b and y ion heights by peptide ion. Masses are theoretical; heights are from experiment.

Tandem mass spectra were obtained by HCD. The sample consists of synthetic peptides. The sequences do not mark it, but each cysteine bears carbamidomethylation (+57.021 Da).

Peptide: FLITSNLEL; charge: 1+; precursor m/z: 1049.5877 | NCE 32
peak(261.160, 100) "b2"
peak(374.244, 32) "b3"
peak(475.292, 23) "b4"
peak(562.324, 5) "b5"
peak(676.366, 22) "b6"
peak(789.451, 29) "b7"

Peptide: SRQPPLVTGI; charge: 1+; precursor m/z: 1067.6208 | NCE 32
peak(244.140, 21) "b2"
peak(372.199, 45) "b3"
peak(599.376, 5) "y6"
peak(679.389, 7) "b6"
peak(696.429, 100) "y7"
peak(778.457, 8) "b7"
peak(824.488, 6) "y8"
peak(879.505, 4) "b8"
peak(936.526, 5) "b9"
peak(980.589, 4) "y9"

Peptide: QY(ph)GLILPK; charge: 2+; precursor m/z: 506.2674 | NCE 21
peak(147.113, 12) "y1"
peak(244.166, 100) "y2"
peak(357.250, 72) "y3"
peak(372.096, 6) "b2"
peak(470.334, 11) "y4"
peak(542.201, 3) "b4"
peak(640.439, 10) "y6"
peak(655.285, 10) "b5"
peak(768.369, 15) "b6"
peak(883.469, 2) "y7"

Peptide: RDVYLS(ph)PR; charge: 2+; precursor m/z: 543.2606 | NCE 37
peak(175.119, 52) "y1"
peak(272.135, 18) "b2"
peak(272.172, 100) "y2"
peak(371.204, 5) "b3"
peak(534.267, 24) "b4"
peak(647.351, 13) "b5"

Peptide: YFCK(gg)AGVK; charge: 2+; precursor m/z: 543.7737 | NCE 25
peak(147.113, 19) "y1"
peak(303.203, 7) "y3"
peak(311.139, 33) "b2"
peak(374.240, 14) "y4"
peak(388.708, 15) "y6(2+)"
peak(462.242, 28) "y7(2+)"
peak(471.170, 7) "b3"
peak(616.378, 11) "y5"
peak(776.408, 100) "y6"
peak(784.345, 6) "b5"
peak(923.477, 26) "y7"

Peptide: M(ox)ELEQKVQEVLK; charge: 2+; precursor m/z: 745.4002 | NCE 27
peak(147.113, 66) "y1"
peak(260.197, 97) "y2"
peak(277.085, 84) "b2"
peak(359.265, 41) "y3"
peak(390.169, 84) "b3"
peak(486.298, 2) "y8(2+)"
peak(488.308, 31) "y4"
peak(501.750, 3) "b8(2+)"
peak(519.212, 39) "b4"
peak(550.819, 4) "y9(2+)"
peak(566.271, 67) "b9(2+)"
peak(607.361, 100) "y10(2+)"
peak(615.805, 35) "b10(2+)"
peak(616.366, 36) "y5"
peak(647.271, 27) "b5"
peak(671.882, 12) "y11(2+)"
peak(715.435, 71) "y6"
peak(775.365, 12) "b6"
peak(843.530, 50) "y7"
peak(874.434, 26) "b7"
peak(971.588, 64) "y8"
peak(1002.492, 16) "b8"
peak(1100.631, 80) "y9"
peak(1131.535, 29) "b9"
peak(1213.715, 44) "y10"
peak(1230.604, 39) "b10"
peak(1342.758, 3) "y11"
peak(1343.688, 23) "b11"

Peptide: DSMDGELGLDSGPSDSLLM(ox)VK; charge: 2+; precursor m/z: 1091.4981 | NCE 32
peak(147.113, 19) "y1"
peak(203.066, 16) "b2"
peak(246.181, 11) "y2"
peak(334.107, 15) "b3"
peak(393.217, 44) "y3"
peak(449.134, 23) "b4"
peak(506.155, 9) "b5"
peak(506.301, 34) "y4"
peak(619.385, 14) "y5"
peak(635.198, 24) "b6"
peak(706.417, 29) "y6"
peak(805.303, 10) "b8"
peak(821.444, 10) "y7"
peak(918.387, 10) "b9"
peak(1005.529, 43) "y9"
peak(1062.550, 56) "y10"
peak(1149.582, 69) "y11"
peak(1264.609, 76) "y12"
peak(1377.693, 27) "y13"
peak(1434.714, 100) "y14"

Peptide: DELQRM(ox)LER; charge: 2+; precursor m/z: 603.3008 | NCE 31
peak(175.119, 79) "y1"
peak(245.077, 35) "b2"
peak(304.162, 6) "y2"
peak(358.161, 7) "b3"
peak(417.246, 10) "y3"
peak(424.724, 1) "y6(2+)"
peak(481.266, 31) "y7(2+)"
peak(545.787, 100) "y8(2+)"
peak(564.281, 11) "y4"
peak(642.321, 10) "b5"
peak(789.356, 1) "b6"
peak(902.440, 6) "b7"
peak(1031.483, 24) "b8"

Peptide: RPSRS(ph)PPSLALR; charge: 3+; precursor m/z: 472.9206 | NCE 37
peak(175.119, 100) "y1"
peak(249.151, 35) "b4(2+)"
peak(254.161, 26) "b2"
peak(288.203, 11) "y2"
peak(328.708, 15) "y6(2+)"
peak(332.650, 13) "b5(2+)"
peak(341.193, 14) "b3"
peak(359.240, 10) "y3"
peak(377.235, 12) "y7(2+)"
peak(472.324, 32) "y4"
peak(559.356, 33) "y5"
peak(656.409, 62) "y6"
peak(753.462, 96) "y7"

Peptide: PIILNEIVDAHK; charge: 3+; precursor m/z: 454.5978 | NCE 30
peak(147.113, 5) "y1"
peak(211.144, 29) "b2"
peak(284.172, 18) "y2"
peak(285.156, 8) "y5(2+)"
peak(324.228, 35) "b3"
peak(341.698, 4) "y6(2+)"
peak(355.209, 26) "y3"
peak(437.312, 17) "b4"
peak(463.241, 2) "y8(2+)"
peak(470.236, 44) "y4"
peak(519.783, 3) "y9(2+)"
peak(569.304, 100) "y5"
peak(576.325, 3) "y10(2+)"
peak(680.398, 45) "b6"
peak(682.388, 20) "y6"
peak(793.482, 3) "b7"
peak(811.431, 5) "y7"
peak(925.474, 9) "y8"
peak(1038.558, 4) "y9"

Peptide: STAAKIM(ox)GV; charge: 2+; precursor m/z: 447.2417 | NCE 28
peak(118.086, 4) "y1"
peak(175.108, 14) "y2"
peak(189.087, 53) "b2"
peak(260.124, 4) "b3"
peak(322.143, 10) "y3"
peak(331.161, 3) "b4"
peak(353.202, 4) "y7(2+)"
peak(388.702, 2) "b8(2+)"
peak(403.726, 6) "y8(2+)"
peak(435.227, 10) "y4"
peak(459.256, 1) "b5"
peak(563.322, 18) "y5"
peak(572.340, 3) "b6"
peak(634.359, 45) "y6"
peak(705.396, 100) "y7"
peak(719.376, 5) "b7"
peak(776.397, 3) "b8"
peak(806.444, 2) "y8"

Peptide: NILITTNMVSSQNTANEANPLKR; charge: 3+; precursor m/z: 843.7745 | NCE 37
peak(175.119, 29) "y1"
peak(228.134, 100) "b2"
peak(303.214, 7) "y2"
peak(341.218, 55) "b3"
peak(454.302, 3) "b4"
peak(471.262, 2) "y8(2+)"
peak(513.351, 38) "y4"
peak(627.394, 12) "y5"
peak(678.355, 2) "y12(2+)"
peak(698.431, 17) "y6"
peak(765.387, 9) "y14(2+)"
peak(814.921, 3) "y15(2+)"
peak(827.473, 12) "y7"
peak(880.441, 5) "y16(2+)"
peak(937.463, 3) "y17(2+)"
peak(941.516, 21) "y8"
peak(987.987, 3) "y18(2+)"
peak(1012.553, 19) "y9"
peak(1038.511, 3) "y19(2+)"
peak(1113.601, 16) "y10"
peak(1227.644, 22) "y11"
peak(1355.703, 9) "y12"
peak(1442.735, 16) "y13"
peak(1529.767, 36) "y14"
peak(1628.835, 7) "y15"
peak(1759.876, 2) "y16"

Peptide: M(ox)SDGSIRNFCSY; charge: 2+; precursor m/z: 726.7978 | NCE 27
peak(182.081, 40) "y1"
peak(235.075, 59) "b2"
peak(269.113, 100) "y2"
peak(350.102, 28) "b3"
peak(407.123, 9) "b4"
peak(429.144, 46) "y3"
peak(439.195, 8) "b8(2+)"
peak(494.155, 7) "b5"
peak(512.729, 27) "b9(2+)"
peak(576.212, 5) "y4"
peak(592.745, 25) "b10(2+)"
peak(607.239, 2) "b6"
peak(636.261, 13) "b11(2+)"
peak(690.255, 3) "y5"
peak(763.340, 16) "b7"
peak(846.356, 51) "y6"
peak(877.383, 21) "b8"
peak(959.440, 36) "y7"
peak(1024.452, 65) "b9"
peak(1046.472, 24) "y8"
peak(1103.494, 62) "y9"
peak(1184.482, 48) "b10"
peak(1218.521, 65) "y10"
peak(1271.514, 9) "b11"
peak(1305.553, 31) "y11"